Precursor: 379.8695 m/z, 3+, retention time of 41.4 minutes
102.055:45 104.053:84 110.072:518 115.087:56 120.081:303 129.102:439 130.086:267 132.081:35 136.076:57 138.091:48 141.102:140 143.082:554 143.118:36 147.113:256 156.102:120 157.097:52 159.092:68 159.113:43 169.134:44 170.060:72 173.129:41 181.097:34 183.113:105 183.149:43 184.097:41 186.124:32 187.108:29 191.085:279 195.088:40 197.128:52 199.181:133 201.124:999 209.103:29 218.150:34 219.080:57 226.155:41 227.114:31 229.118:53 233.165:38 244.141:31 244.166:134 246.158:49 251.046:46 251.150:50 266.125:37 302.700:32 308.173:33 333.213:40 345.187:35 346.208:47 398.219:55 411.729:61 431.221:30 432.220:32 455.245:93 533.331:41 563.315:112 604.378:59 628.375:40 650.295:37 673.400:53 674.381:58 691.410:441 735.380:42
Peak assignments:
y1: 147.113
y5: 604.378
y6: 691.410
y6++: 346.208
y7++: 411.729
y8++: 455.245
b2: 229.118
y1-H2O: 129.102
y1-NH3: 130.086
y6-H2O: 673.400
y6-NH3: 674.381
a2: 201.124
internal-STR: 345.187
internal-STRS: 432.220
immonium M: 104.053
Suggested sequence: DLSMSTRSLK
Posterior probability: 0.99
Modified residues: none; Elemental formula: C46H84N14O17S; Monoisotopic mass: 1136.5860 Da; Intensity explained: 42%; Backbone bonds with an ion: 5 of 9; Protein match: Zinc finger protein 330 (Znf330, Q922H9); Taxon: Mus musculus; Order not shown by the fragments: D1-L2, T6-L9

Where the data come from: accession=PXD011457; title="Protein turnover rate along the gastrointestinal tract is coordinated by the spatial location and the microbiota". This sample is of Mus musculus origin. The study measures protein turnover and expression of intestinal epithelial cell proteins in mice by in vivo stable isotope labelling over time. Five intestinal segments are compared, and germ-free mice are compared with conventionally raised mice. Sample details: fraction: SAX fraction pH 11. Cleavage enzyme: trypsin. The method of fragmentation was HCD.